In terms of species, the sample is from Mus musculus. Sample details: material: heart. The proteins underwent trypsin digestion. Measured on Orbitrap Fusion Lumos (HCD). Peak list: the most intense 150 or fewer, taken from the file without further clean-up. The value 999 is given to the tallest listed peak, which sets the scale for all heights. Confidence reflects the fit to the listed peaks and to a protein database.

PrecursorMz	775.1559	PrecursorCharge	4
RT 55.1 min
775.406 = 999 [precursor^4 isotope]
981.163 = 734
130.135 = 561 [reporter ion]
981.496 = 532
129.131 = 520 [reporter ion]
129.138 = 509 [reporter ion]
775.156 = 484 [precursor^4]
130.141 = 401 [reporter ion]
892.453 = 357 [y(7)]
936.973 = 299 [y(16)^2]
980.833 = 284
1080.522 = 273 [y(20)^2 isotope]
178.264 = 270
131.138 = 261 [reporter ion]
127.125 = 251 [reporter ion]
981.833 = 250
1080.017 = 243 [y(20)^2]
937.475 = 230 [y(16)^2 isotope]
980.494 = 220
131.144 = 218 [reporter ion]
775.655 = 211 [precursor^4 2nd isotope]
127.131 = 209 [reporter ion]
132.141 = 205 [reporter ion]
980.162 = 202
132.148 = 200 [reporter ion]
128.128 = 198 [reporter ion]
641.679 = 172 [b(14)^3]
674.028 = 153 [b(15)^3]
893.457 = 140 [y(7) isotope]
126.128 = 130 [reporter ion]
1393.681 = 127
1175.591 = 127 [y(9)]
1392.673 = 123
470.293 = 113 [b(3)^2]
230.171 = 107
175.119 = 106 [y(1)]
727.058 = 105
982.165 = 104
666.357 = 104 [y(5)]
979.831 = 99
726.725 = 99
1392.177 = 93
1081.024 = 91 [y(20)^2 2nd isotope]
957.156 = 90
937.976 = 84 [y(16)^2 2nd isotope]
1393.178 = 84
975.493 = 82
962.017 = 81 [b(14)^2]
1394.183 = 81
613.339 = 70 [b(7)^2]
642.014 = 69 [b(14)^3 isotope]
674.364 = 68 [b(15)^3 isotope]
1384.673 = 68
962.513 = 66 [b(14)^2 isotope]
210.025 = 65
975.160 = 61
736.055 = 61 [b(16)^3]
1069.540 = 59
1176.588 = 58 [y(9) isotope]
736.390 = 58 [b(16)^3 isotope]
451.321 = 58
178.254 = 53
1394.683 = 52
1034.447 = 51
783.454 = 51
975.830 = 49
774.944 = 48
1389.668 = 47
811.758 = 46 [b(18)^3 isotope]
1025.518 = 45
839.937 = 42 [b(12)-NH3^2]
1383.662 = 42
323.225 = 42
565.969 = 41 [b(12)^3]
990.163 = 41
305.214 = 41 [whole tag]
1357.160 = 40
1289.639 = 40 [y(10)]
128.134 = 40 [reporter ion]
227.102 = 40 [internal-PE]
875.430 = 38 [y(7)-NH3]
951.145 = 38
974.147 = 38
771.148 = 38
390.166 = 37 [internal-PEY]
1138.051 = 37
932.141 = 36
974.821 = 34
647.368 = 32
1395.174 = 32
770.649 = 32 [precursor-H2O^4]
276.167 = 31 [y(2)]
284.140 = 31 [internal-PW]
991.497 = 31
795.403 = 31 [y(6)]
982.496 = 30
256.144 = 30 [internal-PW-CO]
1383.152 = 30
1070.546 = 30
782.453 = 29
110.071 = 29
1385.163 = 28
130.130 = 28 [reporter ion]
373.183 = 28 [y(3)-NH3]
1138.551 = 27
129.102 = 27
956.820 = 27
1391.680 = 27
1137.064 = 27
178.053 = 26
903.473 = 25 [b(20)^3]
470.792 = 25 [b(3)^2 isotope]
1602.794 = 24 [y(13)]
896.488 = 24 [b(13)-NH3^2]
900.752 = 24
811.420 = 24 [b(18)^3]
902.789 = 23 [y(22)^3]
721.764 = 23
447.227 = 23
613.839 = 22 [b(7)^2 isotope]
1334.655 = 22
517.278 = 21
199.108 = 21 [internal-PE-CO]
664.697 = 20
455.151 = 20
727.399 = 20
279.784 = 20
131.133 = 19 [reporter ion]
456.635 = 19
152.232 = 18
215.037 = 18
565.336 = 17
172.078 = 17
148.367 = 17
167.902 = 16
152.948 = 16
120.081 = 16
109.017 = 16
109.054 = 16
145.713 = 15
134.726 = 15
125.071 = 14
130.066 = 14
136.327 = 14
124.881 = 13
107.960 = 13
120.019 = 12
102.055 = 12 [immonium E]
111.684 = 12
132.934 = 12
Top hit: (tmtpro)-SK(tmtpro)DGGGDGGRAELNPWPEYINTR
P(correct): 99%
Modified residues: a TMTpro tag on the N-terminus and a TMTpro tag on K2; Elemental formula: C122[13C]14H211N35[15N]4O43; Precursor error: +2.3 ppm; Bonds covered: 14 of 22; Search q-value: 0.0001; Protein match: Threonine--tRNA ligase 1, cytoplasmic (Tars1, Q9D0R2); Residues whose order the peaks leave open: K2-D3, G4-D7, G8-R10, A11-E12, Y19-I20